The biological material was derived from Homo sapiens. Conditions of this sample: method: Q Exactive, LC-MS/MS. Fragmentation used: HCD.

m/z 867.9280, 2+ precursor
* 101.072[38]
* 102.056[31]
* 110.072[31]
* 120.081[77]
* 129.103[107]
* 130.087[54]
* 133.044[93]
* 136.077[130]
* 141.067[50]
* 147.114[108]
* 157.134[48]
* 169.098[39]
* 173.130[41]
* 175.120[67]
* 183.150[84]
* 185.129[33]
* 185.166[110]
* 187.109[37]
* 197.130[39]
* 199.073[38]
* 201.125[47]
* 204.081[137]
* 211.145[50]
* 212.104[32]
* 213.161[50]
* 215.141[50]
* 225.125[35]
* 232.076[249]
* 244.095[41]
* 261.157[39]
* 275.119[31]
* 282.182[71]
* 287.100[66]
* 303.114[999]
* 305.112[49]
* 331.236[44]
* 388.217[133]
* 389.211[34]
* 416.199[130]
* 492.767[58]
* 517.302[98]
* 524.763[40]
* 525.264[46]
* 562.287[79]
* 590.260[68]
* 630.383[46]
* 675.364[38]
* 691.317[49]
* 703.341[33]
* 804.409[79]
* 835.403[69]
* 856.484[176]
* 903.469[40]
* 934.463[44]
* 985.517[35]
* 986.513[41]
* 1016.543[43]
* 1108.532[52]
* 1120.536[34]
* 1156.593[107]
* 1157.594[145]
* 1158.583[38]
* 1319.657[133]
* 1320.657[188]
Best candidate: C(cam)AAIYGNEPEIGEALK
Reliability: 99%
Formula: C75H119N19O26S
Mass error: +6.9 ppm
Share of listed intensity explained: 59%
Bond coverage: 9 of 15
Protein match: Aldo-keto reductase family 1 member A1 (AKR1A1, P14550)
Protein's organism: Homo sapiens
Precursor neutral mass: 1733.841 Da
Residues the ladder does not order: C1-A2, G6-E8, P9-E10, G12-E13, A14-L15
Interpreted peaks:
b3: 303.114
b2: 232.076
y12 isotope: 1320.657
y8: 856.484
y11 isotope: 1157.594
a2: 204.081
y12: 1319.657
b4: 416.199
immonium Y: 136.077
y1: 147.114
y11: 1156.593
y1-H2O: 129.103
y5: 517.302
a1: 133.044
y1-NH3: 130.087
AI-CO internal: 157.134
y6: 630.383
y3: 331.236
NE internal: 244.095
AI internal: 185.129
immonium E: 102.056
a3: 275.119